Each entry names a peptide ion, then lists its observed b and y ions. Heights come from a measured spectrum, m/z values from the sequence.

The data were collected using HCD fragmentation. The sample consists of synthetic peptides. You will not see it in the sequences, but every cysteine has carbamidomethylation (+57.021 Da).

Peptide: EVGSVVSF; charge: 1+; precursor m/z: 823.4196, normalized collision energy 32
166.086;15 <y1>
229.118;75 <b2>
253.118;48 <y2>
286.140;23 <b3>
352.187;19 <y3>
373.172;100 <b4>
472.240;83 <b5>
571.309;12 <b6>

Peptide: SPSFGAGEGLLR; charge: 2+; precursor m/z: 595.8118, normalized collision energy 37
175.119;19 <y1>
185.092;46 <b2>
272.124;18 <b3>
288.203;4 <y2>
401.287;1 <y3>
419.193;1 <b4>
458.309;23 <y4>
552.296;4 <y11 2+>
587.351;5 <y5>
644.373;32 <y6>
715.410;26 <y7>
772.431;100 <y8>
919.500;48 <y9>
1006.532;64 <y10>
1016.505;2 <b11>

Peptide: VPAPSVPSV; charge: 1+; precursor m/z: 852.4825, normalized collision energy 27
197.128;3 <b2>
268.166;4 <b3>
302.171;29 <y3>
365.218;7 <b4>
401.239;4 <y4>
452.250;21 <b5>
551.319;100 <b6>
585.324;35 <y6>
648.372;2 <b7>
656.361;5 <y7>
735.404;3 <b8>
753.414;9 <y8>

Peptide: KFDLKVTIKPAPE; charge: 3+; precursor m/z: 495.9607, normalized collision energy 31
148.060;8 <y1>
245.113;100 <y2>
276.171;3 <b2>
316.150;3 <y3>
316.692;3 <b5 2+>
366.226;11 <b6 2+>
378.219;3 <y7 2+>
391.198;21 <b3>
413.203;29 <y4>
416.750;3 <b7 2+>
427.753;2 <y8 2+>
473.292;1 <b8 2+>
491.800;6 <y9 2+>
504.282;17 <b4>
537.340;5 <b9 2+>
541.298;21 <y5>
548.342;15 <y10 2+>
585.866;4 <b10 2+>
605.856;8 <y11 2+>
621.384;25 <b11 2+>
632.377;23 <b5>
654.382;17 <y6>
679.390;24 <y12 2+>
731.445;4 <b6>
755.430;38 <y7>
832.493;1 <b7>
854.498;15 <y8>
945.577;4 <b8>

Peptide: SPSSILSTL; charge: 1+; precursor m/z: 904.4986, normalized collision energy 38
132.102;2 <y1>
185.092;100 <b2>
233.150;14 <y2>
272.124;72 <b3>
320.182;2 <y3>
359.156;88 <b4>
472.240;33 <b5>
585.324;9 <b6>

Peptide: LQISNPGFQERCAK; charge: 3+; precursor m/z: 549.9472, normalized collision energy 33
147.113;4 <y1>
218.150;2 <y2>
242.150;40 <b2>
355.234;2 <b3>
378.181;4 <y3>
469.729;2 <y7 2+>
498.240;5 <y8 2+>
534.282;6 <y4>
546.766;100 <y9 2+>
603.788;18 <y10 2+>
647.304;35 <y11 2+>
663.324;4 <y5>
703.846;42 <y12 2+>
767.875;4 <y13 2+>
791.383;7 <y6>
938.451;5 <y7>
995.473;7 <y8>
1092.526;23 <y9>
1206.568;2 <y10>
1293.600;2 <y11>

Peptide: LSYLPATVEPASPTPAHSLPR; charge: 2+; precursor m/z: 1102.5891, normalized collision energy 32
175.119;3 <y1>
201.123;6 <b2>
272.172;9 <y2>
364.187;34 <b3>
385.256;4 <y3>
472.288;9 <y4>
477.271;6 <b4>
574.324;1 <b5>
609.347;6 <y5>
615.833;7 <y12 2+>
645.361;3 <b6>
680.354;5 <y13 2+>
729.889;2 <y14 2+>
777.437;15 <y7>
780.412;2 <y15 2+>
845.477;3 <b8>
864.457;32 <y17 2+>
920.999;3 <y18 2+>
974.519;3 <b9>
975.537;27 <y9>
1062.569;12 <y10>
1133.606;6 <y11>
1230.659;100 <y12>
1359.702;40 <y13>
1458.770;15 <y14>
1559.818;10 <y15>
1630.855;6 <y16>
1727.907;42 <y17>

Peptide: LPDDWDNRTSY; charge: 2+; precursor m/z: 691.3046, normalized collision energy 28
182.081;3 <y1>
211.144;5 <b2>
269.113;4 <y2>
326.171;3 <b3>
441.198;6 <b4>
506.728;1 <b8 2+>
526.262;2 <y4>
557.252;2 <b9 2+>
600.768;5 <b10 2+>
627.277;1 <b5>
634.763;100 <y10 2+>
640.305;15 <y5>
742.304;3 <b6>
755.332;11 <y6>
941.411;10 <y7>
1056.438;9 <y8>
1171.465;17 <y9>
1268.518;9 <y10>

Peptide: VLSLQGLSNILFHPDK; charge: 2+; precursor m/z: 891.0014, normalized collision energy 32
147.113;8 <y1>
213.160;37 <b2>
262.140;8 <y2>
300.192;41 <b3>
359.193;68 <y3>
413.276;4 <b4>
496.251;34 <y4>
541.334;7 <b5>
598.356;5 <b6>
643.320;23 <y5>
684.867;12 <y12 2+>
741.409;11 <y13 2+>
756.404;26 <y6>
784.925;17 <y14 2+>
841.467;7 <y15 2+>
869.488;10 <y7>
983.531;16 <y8>
1025.599;7 <b10>
1070.563;61 <y9>
1183.647;19 <y10>
1240.668;100 <y11>
1368.727;32 <y12>
1422.810;11 <b13>
1481.811;8 <y13>
1568.843;20 <y14>

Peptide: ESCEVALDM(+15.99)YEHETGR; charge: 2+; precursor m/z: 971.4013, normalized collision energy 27
175.119;5 <y1>
232.140;14 <y2>
333.188;30 <y3>
377.113;14 <b3>
462.231;24 <y4>
506.155;39 <b4>
577.233;17 <y9 2+>
599.290;43 <y5>
605.224;29 <b5>
633.775;4 <y10 2+>
669.293;28 <y11 2+>
676.261;27 <b6>
718.827;22 <y12 2+>
728.332;18 <y6>
783.349;13 <y13 2+>
789.345;13 <b7>
863.364;29 <y14 2+>
891.396;18 <y7>
904.372;8 <b8>
906.880;16 <y15 2+>
1038.431;34 <y8>
1153.458;64 <y9>
1266.542;53 <y10>
1337.579;100 <y11>
1343.513;5 <b11>
1436.647;18 <y12>
1480.572;8 <b12>
1565.690;7 <y13>
1609.615;5 <b13>